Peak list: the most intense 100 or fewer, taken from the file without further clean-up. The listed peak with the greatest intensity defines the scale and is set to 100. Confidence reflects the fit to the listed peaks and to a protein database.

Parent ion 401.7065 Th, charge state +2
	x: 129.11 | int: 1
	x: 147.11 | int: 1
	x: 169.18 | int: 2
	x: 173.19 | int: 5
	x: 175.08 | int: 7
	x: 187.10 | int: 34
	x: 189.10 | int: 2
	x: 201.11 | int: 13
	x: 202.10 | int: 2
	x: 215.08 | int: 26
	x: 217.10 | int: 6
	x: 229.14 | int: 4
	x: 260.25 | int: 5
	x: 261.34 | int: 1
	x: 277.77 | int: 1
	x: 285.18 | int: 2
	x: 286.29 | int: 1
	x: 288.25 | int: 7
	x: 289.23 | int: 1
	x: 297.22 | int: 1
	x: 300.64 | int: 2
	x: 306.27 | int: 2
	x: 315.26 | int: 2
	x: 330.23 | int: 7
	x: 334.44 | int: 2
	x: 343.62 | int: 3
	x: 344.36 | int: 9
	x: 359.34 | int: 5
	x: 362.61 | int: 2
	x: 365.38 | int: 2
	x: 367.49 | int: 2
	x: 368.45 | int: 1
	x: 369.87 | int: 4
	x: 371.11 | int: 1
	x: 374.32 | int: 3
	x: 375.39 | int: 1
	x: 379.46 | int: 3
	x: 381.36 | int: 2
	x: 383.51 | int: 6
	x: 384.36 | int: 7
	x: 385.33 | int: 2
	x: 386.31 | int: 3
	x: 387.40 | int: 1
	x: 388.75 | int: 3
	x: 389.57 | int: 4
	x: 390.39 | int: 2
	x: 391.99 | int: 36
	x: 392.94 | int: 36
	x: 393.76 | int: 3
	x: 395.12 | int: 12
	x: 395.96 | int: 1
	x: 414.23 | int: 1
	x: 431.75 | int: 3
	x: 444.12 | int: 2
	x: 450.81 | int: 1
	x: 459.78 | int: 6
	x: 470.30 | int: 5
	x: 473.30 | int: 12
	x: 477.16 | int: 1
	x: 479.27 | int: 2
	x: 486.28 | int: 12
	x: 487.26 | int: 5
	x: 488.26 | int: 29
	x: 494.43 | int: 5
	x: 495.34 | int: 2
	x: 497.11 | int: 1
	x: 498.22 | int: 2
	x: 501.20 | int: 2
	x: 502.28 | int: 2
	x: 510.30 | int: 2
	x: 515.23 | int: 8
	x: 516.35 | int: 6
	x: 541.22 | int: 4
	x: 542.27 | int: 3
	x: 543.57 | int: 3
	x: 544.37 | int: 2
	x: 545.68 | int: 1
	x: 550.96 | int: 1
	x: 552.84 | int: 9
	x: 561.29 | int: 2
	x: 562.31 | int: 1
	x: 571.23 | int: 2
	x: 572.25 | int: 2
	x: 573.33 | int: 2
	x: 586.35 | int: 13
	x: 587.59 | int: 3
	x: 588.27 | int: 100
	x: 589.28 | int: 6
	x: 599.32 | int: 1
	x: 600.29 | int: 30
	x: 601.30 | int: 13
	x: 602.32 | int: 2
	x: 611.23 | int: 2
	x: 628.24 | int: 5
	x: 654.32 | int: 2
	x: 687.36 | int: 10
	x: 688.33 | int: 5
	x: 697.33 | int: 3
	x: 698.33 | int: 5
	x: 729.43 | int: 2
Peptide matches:
1. DVDNAIR: 0.99
Elemental formula: C32H55N11O13
Backbone bonds with an ion: 6 of 6
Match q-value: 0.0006
Order taken from the database: none
Fragment ions:
y1: 175.08
a2: 187.10
b2: 215.08
y2: 288.25
b3: 330.23
y6++: 344.36
y3: 359.34
b4: 444.12
y4: 473.30
b5: 515.23
y5: 588.27
y5 isotope: 589.28
a6: 600.29
b6-NH3: 611.23
b6: 628.24
y6: 687.36
y6 isotope: 688.33

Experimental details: Taxonomy: Magallana gigas. The sample: material: gill mitochondria; extract: phosphoprotein-enriched mitochondrial proteins. Enzyme used for proteolysis: trypsin. Fragment m/z values are accurate only to about 0.5.